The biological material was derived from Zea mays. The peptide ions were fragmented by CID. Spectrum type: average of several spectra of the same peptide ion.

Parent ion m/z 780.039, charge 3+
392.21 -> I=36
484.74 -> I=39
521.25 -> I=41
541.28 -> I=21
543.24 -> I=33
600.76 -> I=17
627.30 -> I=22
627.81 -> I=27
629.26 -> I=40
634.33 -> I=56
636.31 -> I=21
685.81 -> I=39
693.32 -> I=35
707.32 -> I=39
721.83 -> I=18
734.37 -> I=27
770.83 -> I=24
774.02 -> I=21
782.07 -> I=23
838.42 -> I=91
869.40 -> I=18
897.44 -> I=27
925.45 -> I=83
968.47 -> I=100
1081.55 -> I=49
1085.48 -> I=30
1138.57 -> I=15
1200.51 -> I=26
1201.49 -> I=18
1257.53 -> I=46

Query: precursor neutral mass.
It comes to 2337.095 Da, via (m/z − 1.00728) × 3.

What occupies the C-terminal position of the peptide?
Lysine (K)

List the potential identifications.
VPSVHDVYAIGDC(cam)SGFLESTGK, probability 99%

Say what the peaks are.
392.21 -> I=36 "y4"
484.74 -> I=39 "b9++"
521.25 -> I=41 "y5"
541.28 -> I=21 "b10++"
543.24 -> I=33 "y10++"
600.76 -> I=17 "y11++"
627.30 -> I=22 "b12++"
627.81 -> I=27 "b12++ isotope"
629.26 -> I=40 "y12++"
634.33 -> I=56 "y6"
636.31 -> I=21 "n/a"
685.81 -> I=39 "y13++"
693.32 -> I=35 "n/a"
707.32 -> I=39 "b13++"
721.83 -> I=18 "n/a"
734.37 -> I=27 "b7"
770.83 -> I=24 "n/a"
774.02 -> I=21 "precursor-H2O+++"
782.07 -> I=23 "n/a"
838.42 -> I=91 "y8"
869.40 -> I=18 "n/a"
897.44 -> I=27 "b8"
925.45 -> I=83 "y9"
968.47 -> I=100 "b9"
1081.55 -> I=49 "b10"
1085.48 -> I=30 "y10"
1138.57 -> I=15 "b11"
1200.51 -> I=26 "y11"
1201.49 -> I=18 "n/a"
1257.53 -> I=46 "y12"

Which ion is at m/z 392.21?
At m/z 392.21 the ion is y4, which denotes the last 4 residues (STGK), charge 1+.